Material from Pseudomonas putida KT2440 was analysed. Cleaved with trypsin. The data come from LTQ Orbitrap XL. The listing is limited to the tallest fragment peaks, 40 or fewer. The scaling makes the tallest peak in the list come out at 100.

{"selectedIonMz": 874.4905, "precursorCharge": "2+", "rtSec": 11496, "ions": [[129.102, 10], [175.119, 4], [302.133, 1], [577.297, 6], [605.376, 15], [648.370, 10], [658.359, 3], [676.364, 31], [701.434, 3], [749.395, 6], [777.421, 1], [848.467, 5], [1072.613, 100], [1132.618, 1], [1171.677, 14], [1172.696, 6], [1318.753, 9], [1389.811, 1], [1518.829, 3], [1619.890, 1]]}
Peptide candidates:
1) KTEAFVPVVGDGFLLR (prob. 99%)
Modifications: none
Molecular formula: C82H130N20O22
Error: -0.2 ppm
Share of listed intensity explained: 86%
Source protein: Ecotin (eco, Q88IC7)
Location: 110-125
Order taken from the database: E3-A4, P7-V9, G10-D11, G12-L15
Assigned peaks:
175.119  y(1)
302.133  internal-TEA
577.297  b(5)
605.376  y(5)
648.370  a(6)
658.359  b(6)-H2O
676.364  b(6)
777.421  y(7)
1072.613  y(10)
1171.677  y(11)
1318.753  y(12)
1518.829  y(14)
1619.890  y(15)